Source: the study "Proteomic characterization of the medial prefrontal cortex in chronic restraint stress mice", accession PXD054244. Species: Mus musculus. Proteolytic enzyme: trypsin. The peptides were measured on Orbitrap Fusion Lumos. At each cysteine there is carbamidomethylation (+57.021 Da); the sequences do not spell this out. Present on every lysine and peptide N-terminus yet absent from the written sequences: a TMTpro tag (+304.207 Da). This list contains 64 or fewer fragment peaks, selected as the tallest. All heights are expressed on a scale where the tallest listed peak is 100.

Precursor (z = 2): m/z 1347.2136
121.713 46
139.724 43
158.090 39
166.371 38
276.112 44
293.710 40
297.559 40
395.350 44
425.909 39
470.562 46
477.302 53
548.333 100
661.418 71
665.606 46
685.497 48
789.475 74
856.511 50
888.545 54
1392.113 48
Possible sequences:
#1 ATAIQVTDISGGCGAMYEIK - strong, 90%
Modifications: only the fixed ones; Elemental formula: C104[13C]14H195N25[15N]4O37S2; Calculated mass: 2692.4061 Da; Precursor error: +2.4 ppm; Bonds covered: 6 of 19; Organism: Mus musculus; Observed mass: 2692.413 Da; Order taken from the database: A1-T2, T7-M16, Y17-K20
Fragment annotation:
121.713 46 unknown
139.724 43 unknown
158.090 39 unknown
166.371 38 unknown
276.112 44 unknown
293.710 40 unknown
297.559 40 unknown
395.350 44 unknown
425.909 39 unknown
470.562 46 unknown
477.302 53 b2
548.333 100 b3
661.418 71 b4
665.606 46 unknown
685.497 48 unknown
789.475 74 b5
856.511 50 y4
888.545 54 b6
1392.113 48 unknown